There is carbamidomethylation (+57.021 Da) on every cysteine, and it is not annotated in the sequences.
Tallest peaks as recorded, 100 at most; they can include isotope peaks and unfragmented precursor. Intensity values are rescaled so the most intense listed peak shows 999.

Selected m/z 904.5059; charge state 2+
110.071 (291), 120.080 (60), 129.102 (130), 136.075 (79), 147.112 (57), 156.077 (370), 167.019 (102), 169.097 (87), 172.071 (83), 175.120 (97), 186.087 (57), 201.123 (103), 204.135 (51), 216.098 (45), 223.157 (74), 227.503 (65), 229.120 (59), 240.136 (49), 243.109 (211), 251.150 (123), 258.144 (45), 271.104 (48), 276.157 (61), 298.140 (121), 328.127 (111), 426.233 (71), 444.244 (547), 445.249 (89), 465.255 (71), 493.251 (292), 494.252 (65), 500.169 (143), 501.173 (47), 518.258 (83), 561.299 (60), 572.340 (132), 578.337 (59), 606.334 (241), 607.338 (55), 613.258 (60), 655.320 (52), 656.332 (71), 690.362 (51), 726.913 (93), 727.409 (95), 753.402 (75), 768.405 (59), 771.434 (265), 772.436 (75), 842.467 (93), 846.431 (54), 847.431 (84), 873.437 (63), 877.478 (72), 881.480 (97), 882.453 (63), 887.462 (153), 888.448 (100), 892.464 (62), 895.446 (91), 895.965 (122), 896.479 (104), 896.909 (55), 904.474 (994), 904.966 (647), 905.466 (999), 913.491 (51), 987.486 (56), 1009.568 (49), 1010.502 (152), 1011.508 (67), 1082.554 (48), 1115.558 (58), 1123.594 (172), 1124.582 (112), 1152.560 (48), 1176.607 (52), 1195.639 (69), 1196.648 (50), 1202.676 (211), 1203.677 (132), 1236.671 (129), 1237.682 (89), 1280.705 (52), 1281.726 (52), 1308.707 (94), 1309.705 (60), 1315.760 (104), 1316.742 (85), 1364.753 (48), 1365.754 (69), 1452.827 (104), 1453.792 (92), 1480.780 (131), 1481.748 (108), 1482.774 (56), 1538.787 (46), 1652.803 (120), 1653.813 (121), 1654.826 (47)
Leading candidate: NGAIHIFQEIIKPAEK, 99%
Modified residues: none | Precursor error: -1.1 ppm | Observed mass: 1806.997 Da
Assigned peaks: 147.112 (y1), 276.157 (y2), 444.244 (y4), 572.340 (y5), 1202.676 (y10), 1315.760 (y11), 1452.827 (y12), 726.913 (y12^2), 172.071 (b2), 243.109 (b3), 493.251 (b5), 606.334 (b6), 753.402 (b7), 1010.502 (b9), 1123.594 (b10), 1236.671 (b11), 129.102 (y1-H2O), 258.144 (y2-H2O), 426.233 (y4-H2O), 465.255 (a5), 578.337 (a6), 298.140 (internal-PAE), 518.258 (internal-IFQE), 110.071 (H immonium), 120.080 (F immonium), 445.249 (y4 iso1), 494.252 (b5 iso1), 607.338 (b6 iso1), 727.409 (y12^2 iso1), 1011.508 (b9 iso1), 1203.677 (y10 iso1), 1237.682 (b11 iso1)
Probably co-isolated: DIAEARPELSLLGDGDH, charge 2, m/z 904.44; its peaks: 156.077 (y1), 229.120 (b2), 271.104 (y2), 328.127 (y3), 500.169 (y5), 613.258 (y6), 656.332 (b6), 1308.707 (b12), 1652.803 (b16)

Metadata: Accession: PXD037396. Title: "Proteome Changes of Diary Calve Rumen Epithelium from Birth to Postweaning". Sample source (organism): Bos taurus. Sample details: strain: Holstein; material: rumen epithelium. Digestion: trypsin. Instrument = Q Exactive HF; fragmentation = HCD.